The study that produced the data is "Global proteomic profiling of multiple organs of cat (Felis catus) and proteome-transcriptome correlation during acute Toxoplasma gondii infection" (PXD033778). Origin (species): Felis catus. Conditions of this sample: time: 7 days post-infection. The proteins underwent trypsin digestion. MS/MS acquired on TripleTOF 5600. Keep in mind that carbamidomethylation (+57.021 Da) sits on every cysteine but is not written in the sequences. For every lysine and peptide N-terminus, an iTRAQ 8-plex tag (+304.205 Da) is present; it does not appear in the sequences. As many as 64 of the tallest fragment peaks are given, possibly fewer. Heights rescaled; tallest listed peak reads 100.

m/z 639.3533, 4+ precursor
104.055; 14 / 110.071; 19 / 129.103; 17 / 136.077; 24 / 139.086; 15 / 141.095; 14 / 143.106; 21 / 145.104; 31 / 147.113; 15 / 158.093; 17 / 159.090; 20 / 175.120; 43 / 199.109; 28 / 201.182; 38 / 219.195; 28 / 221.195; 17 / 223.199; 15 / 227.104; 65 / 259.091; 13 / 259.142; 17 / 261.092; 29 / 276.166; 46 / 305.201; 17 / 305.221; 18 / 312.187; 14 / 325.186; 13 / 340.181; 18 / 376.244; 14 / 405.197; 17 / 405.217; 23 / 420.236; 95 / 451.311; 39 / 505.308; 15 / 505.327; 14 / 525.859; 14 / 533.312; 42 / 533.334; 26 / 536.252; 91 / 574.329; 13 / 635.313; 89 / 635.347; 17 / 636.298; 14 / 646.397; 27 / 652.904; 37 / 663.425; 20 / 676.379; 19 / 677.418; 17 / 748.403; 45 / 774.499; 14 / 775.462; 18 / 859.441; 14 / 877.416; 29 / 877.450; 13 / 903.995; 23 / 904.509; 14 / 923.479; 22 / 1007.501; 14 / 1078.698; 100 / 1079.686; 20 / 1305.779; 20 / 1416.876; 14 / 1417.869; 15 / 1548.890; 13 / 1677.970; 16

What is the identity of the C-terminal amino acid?
R = arginine.

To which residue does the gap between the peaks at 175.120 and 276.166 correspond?
Between the peaks lies a gap of 101.046, matching threonine (T), for which the residue mass is 101.048.

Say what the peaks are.
175.120 -> y1+, 276.166 -> y2+, 405.217 -> y3+, 536.252 -> y4+, 635.313 -> y5+, 748.403 -> y6+, 877.450 -> y7+, 420.236 -> b1+, 533.334 -> b2+, 646.397 -> b3+, 1078.698 -> b4+, 652.904 -> b6++, 1417.869 -> b7+, 1677.970 -> b9+, 903.995 -> b10++, 158.093 -> y1-NH3+, 259.142 -> y2-NH3+, 859.441 -> y7-H2O+, 505.327 -> a2+, 199.109 -> int PE-CO, 227.104 -> int PE, 259.091 -> int EE, 261.092 -> int ME, 104.055 -> immonium M

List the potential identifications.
{"DILKPEIMEEIVMETR": "99%"}